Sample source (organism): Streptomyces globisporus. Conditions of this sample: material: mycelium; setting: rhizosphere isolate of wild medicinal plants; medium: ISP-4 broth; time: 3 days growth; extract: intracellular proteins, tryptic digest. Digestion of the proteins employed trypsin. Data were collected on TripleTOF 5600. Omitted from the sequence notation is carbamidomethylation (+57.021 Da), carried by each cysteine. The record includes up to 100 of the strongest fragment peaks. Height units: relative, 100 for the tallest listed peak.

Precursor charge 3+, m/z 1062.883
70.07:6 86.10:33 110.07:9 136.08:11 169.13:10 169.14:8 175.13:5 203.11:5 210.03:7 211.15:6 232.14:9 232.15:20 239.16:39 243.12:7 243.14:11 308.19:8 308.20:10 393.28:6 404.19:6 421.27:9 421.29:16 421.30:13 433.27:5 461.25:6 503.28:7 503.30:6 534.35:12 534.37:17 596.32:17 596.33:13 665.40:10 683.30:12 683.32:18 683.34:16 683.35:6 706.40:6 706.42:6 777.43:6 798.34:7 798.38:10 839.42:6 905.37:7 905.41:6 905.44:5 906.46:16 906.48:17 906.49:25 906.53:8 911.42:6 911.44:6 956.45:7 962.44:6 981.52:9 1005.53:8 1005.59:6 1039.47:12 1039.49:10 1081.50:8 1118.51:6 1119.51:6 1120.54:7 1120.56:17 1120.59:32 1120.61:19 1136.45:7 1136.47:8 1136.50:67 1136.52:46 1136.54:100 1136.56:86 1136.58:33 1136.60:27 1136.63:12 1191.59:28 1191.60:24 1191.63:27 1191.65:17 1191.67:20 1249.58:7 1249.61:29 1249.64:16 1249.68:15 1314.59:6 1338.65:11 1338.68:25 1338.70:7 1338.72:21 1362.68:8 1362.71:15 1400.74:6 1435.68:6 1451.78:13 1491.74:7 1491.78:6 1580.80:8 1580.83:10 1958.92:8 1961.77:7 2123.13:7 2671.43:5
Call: LMPPLIIGDAEVDAFLEILPGALDAAHGDGR [90%]
Modifications: none; Elemental formula: C143H228N36O44S; Theoretical neutral mass: 3185.6431 Da; Share of listed intensity explained: 19%; Bond coverage: 12 of 30; Source protein: Acetylornithine aminotransferase (argD, A0A927BNS2); Protein positions: 373-403; Protein's organism: Streptomyces globisporus; Measured neutral mass: 3185.627 Da; Residues whose order the peaks leave open: L1-I6, I7-V12, D13-L16, G21-A22, A25-H27, G28-D29, G30-R31
Fragment ions: 232.14 y2, 404.19 y4, 683.32 y7, 798.34 y8, 911.44 y9, 1039.49 y11, 1136.54 y12, 1249.64 y13, 1362.71 y14, 1491.74 y15, 665.40 b6, 1249.68 b12, 1118.51 y12-H2O, 1119.51 y12-NH3, 86.10 imm L/I, 110.07 imm H